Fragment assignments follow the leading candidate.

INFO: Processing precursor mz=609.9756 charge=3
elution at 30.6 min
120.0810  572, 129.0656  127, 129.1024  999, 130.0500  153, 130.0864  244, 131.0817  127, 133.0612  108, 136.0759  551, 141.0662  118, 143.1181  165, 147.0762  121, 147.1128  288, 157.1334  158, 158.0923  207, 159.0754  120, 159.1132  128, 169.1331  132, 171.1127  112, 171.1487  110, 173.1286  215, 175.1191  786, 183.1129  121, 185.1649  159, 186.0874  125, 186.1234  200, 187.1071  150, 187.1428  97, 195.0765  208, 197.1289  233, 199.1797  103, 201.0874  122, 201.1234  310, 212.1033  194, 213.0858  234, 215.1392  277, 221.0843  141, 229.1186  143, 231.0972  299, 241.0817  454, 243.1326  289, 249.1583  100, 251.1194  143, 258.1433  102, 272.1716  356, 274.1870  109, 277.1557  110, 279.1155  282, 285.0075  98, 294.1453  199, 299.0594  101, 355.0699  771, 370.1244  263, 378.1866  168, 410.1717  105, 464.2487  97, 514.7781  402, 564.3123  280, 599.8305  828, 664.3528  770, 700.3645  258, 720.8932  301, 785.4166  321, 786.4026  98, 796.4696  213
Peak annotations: 175.1191 (y1 +R), 700.3645 (y6), 514.7781 (y9 2+ +TAR), 564.3123 (y10 2+ +V), 599.8305 (y11 2+ +A), 664.3528 (y12 2+ +E), 720.8932 (y13 2+ +L), 785.4166 (y14 2+ +E), 158.0923 (y1-NH3), 241.0817 (b2-H2O), 370.1244 (b3-H2O), 231.0972 (a2)
Match: EEELEAVTARPEAVER
How sure: 0.99
Not ruled out: n/a
Formula: C76H126N22O30 | Theoretical neutral mass: 1826.9010 Da | Precursor mass error: +2.2 ppm | Intensity explained: 33% | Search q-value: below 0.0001 | From protein: Bcl-2-like protein 13 (Bcl2l13, P59017) | Organism: Mus musculus | Measured neutral mass: 1826.905 Da | Cleavage: one end was not made by the enzyme

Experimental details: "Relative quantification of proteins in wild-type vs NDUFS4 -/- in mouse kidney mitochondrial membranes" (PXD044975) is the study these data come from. organism=Mus musculus. Conditions of this sample: material: kidney mitochondrial membranes; genotype: wild type; health: healthy; time: age 4-5 weeks. Protease used: trypsin. Acquired on Q Exactive HF with HCD.